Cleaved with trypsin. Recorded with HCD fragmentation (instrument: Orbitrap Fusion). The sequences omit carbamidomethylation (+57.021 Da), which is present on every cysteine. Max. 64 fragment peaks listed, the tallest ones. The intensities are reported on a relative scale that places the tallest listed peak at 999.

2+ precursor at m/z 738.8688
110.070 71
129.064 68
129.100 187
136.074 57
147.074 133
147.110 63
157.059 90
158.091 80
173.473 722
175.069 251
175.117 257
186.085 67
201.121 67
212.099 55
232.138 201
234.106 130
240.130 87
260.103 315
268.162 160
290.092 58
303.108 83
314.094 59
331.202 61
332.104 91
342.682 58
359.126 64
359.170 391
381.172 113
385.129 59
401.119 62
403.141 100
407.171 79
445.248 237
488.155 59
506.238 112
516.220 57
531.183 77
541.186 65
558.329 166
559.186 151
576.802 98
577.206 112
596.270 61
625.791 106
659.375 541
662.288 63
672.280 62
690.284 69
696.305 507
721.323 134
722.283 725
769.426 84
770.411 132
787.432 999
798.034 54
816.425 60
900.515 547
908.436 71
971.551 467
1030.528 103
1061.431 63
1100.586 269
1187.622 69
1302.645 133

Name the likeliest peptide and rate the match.
SSN[Deamidated]SEAIQTINVGR (high)

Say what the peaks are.
175.12 → y(1)
232.14 → y(2)
331.20 → y(3)
445.25 → y(4)
558.33 → y(5)
659.38 → y(6)
787.43 → y(7)
900.52 → y(8)
971.55 → y(9)
1100.59 → y(10)
1187.62 → y(11)
1302.65 → y(12)
175.07 → b(2)
290.09 → b(3)
577.21 → b(6)
690.28 → b(7)
158.09 → y(1)-NH3
769.43 → y(7)-H2O
770.41 → y(7)-NH3
157.06 → b(2)-H2O
488.16 → b(5)-H2O
559.19 → b(6)-H2O
672.28 → b(7)-H2O
147.07 → a(2)
662.29 → a(7)
314.09 → internal N[Deamidated]SE-H2O
332.10 → internal N[Deamidated]SE
403.14 → internal N[Deamidated]SEA

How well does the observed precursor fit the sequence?
Compared with the calculated m/z (738.8681), the error amounts to +1.0 ppm.

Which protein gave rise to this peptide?
chymotrypsin (H4Q32_001478, A0ABQ8MI84), residues 340 to 353 (other genes whose proteins hold it: 2).

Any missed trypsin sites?
None.

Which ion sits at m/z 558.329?
The signal at m/z 558.329 is annotated y(5): the last 5 residues (INVGR), charge 1+.